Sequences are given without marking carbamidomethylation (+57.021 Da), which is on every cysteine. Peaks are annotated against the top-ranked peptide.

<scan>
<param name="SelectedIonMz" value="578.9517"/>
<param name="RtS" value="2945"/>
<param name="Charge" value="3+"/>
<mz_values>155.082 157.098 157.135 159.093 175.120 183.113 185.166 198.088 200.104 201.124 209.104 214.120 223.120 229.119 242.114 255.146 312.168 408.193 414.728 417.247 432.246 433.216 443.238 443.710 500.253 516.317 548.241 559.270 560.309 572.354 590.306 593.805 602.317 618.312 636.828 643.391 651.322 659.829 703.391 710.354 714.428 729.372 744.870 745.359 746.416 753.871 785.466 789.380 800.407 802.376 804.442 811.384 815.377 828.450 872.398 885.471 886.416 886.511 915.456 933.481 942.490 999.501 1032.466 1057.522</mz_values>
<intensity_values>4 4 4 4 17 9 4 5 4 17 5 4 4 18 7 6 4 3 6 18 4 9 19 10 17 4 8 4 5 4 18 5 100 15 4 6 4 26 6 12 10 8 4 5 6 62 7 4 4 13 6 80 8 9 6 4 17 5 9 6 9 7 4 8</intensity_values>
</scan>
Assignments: y1 +R (175.120) | y5 (443.238) | y6 +F (590.306) | y7 +L (703.391) | y8 +T (804.442) | y9 +E (933.481) | y11++ +NR (602.317) | y12++ +D (659.829) | y13++ +T (710.354) | y14++ +S (753.871) | y15++ +D (811.384) | b2 +ID (229.119) | b7 (802.376) | b9 +ET (1032.466) | y2-NH3 (255.146) | y3-NH3 (312.168) | y11-NH3++ (593.805) | y12-NH3++ (651.322) | y14-H2O++ (744.870) | y14-NH3++ (745.359) | a2 (201.124) | int GP (155.082)
Best hit: IDSTDNRETLFGGGPR (confident, 99%)
Molecular formula: C72H115N23O27
Calculated monoisotopic mass: 1733.8333 Da
Matched intensity: 60%
Backbone bonds with an ion: 11 of 15
Protein: CR008 protein (CHLRE_03g169900v5, Q84X79)
Protein positions: 80-95
Organism: Chlamydomonas reinhardtii

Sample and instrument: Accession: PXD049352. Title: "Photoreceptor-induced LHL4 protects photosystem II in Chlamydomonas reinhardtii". The biological source of the sample is Chlamydomonas reinhardtii. The enzyme used for digestion was trypsin. Spectra from Orbitrap Exploris 480.